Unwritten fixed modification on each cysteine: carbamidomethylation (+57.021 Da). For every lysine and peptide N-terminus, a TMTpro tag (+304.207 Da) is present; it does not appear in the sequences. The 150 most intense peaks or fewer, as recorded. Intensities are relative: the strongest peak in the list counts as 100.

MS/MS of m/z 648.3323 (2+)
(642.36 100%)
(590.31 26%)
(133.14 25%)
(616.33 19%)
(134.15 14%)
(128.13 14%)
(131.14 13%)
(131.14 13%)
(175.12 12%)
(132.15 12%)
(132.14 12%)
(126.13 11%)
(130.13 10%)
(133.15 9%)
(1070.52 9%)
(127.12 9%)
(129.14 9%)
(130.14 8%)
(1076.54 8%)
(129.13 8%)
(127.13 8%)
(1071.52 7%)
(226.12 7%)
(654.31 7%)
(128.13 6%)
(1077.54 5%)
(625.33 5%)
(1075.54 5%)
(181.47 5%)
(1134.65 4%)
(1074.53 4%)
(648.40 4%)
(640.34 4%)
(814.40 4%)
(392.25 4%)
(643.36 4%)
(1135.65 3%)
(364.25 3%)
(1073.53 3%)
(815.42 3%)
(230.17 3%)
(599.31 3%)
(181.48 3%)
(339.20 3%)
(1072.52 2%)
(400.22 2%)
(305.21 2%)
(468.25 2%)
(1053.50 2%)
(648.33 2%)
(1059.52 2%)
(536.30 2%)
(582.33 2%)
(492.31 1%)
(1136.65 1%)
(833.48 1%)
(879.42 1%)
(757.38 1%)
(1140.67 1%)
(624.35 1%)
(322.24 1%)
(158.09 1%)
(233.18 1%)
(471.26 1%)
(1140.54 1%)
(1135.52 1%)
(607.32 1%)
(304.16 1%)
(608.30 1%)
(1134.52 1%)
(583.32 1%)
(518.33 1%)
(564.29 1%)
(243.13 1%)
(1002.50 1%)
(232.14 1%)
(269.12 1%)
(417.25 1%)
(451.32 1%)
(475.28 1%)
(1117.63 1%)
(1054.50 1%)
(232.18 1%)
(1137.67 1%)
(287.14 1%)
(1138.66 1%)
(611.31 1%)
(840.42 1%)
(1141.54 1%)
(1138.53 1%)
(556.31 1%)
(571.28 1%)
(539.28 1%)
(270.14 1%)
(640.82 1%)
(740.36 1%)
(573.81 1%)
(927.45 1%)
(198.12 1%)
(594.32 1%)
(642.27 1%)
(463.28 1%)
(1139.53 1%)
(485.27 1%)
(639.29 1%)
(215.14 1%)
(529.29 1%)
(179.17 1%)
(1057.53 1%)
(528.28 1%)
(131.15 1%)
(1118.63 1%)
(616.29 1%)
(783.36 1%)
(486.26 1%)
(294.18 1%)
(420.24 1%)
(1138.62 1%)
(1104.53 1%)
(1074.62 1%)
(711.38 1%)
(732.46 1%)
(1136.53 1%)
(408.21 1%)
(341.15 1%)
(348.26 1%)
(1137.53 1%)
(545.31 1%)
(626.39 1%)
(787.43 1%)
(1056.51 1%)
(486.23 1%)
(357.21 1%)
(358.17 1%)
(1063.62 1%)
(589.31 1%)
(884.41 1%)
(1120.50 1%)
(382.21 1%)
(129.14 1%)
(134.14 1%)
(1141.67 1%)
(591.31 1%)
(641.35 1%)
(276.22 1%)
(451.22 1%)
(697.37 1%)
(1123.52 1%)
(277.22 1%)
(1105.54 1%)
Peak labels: 175.12 y1; 304.16 y2; 417.25 y3; 545.31 y4; 642.36 y5; 757.38 y6; 392.25 b1; 539.28 b2; 654.31 b3; 879.42 b5; 158.09 y1-NH3; 287.14 y2-NH3; 400.22 y3-NH3; 528.28 y4-NH3; 624.35 y5-H2O; 625.33 y5-NH3; 740.36 y6-NH3; 840.42 y7-CH4SO; 475.28 b2-CH4SO; 590.31 b3-CH4SO; 815.42 b5-CH4SO; 364.25 a1; 616.33 precursor-CH4SO(2+); 648.33 precursor(2+); 198.12 internal PQ-CO; 215.14 internal LE-CO; 226.12 internal PQ; 243.13 internal LE; 339.20 internal PQL; 341.15 internal DPQ; 468.25 internal PQLE; 305.21 tag ion; 126.13 reporter; 127.12 reporter; 127.13 reporter; 128.13 reporter; 128.13 reporter; 129.13 reporter; 129.14 reporter; 129.14 reporter; 130.13 reporter; 130.14 reporter; 131.14 reporter; 131.14 reporter; 131.15 reporter; 132.14 reporter; 132.15 reporter; 133.14 reporter; 133.15 reporter; 134.14 reporter; 134.15 reporter; 591.31 b3-CH4SO iso1; 643.36 y5 iso1
Possible peptides:
#1 SM[Oxidation]DPQLER: very strong, 99%
Chemical formula: C47[13C]7H91N13[15N]2O19S | Monoisotopic mass: 1294.6512 Da | Error: -0.9 ppm | Matched intensity: 74% | Neutral mass: 1294.650 Da | Cleavage: one end was not made by the enzyme

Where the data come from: The study covers Homo sapiens and Mus musculus. Peptides were produced with trypsin as the protease. Peptides were fragmented with HCD and the spectra were recorded on Orbitrap Eclipse.